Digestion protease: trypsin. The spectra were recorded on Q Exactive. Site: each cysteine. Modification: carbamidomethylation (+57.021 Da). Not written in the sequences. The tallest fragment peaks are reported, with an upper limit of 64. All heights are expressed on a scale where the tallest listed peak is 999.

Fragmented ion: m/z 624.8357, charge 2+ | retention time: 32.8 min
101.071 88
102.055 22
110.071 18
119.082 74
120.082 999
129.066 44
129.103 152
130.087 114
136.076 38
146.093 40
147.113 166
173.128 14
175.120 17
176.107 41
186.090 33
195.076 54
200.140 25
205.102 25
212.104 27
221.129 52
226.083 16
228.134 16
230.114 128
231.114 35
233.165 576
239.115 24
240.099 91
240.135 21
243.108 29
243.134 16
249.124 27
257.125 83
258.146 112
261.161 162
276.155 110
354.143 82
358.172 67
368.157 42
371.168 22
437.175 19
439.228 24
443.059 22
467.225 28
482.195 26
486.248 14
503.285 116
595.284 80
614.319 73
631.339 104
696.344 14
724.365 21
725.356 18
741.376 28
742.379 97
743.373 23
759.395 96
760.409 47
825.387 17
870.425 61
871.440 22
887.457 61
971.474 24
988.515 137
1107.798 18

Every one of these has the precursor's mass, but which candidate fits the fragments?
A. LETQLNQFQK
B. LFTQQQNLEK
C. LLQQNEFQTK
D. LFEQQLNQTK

The answer is LFTQQQNLEK, option B. Matched b and y ions stand at 2 for A, 8 for B, 1 for C and 4 for D.

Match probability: 0.99
Marked peaks:
101.071,immonium Q
102.055,immonium E
120.082,immonium F
129.103,y1-H2O
130.087,y1-NH3
147.113,y1
200.140,int. NL-CO
212.104,int. TQ-H2O
221.129,int. FT-CO
228.134,int. NL
230.114,int. TQ
231.114,int. FT-H2O
233.165,a2
243.108,int. QN
243.134,int. LE
249.124,int. FT
257.125,int. QQ
258.146,y2-H2O
261.161,b2
276.155,y2
358.172,int. TQQ
371.168,int. QQN
486.248,y4-NH3
503.285,y4
614.319,y5-NH3
631.339,y5
741.376,y6-H2O
742.379,y6-NH3
759.395,y6
870.425,y7-NH3
887.457,y7
971.474,y8-NH3
988.515,y8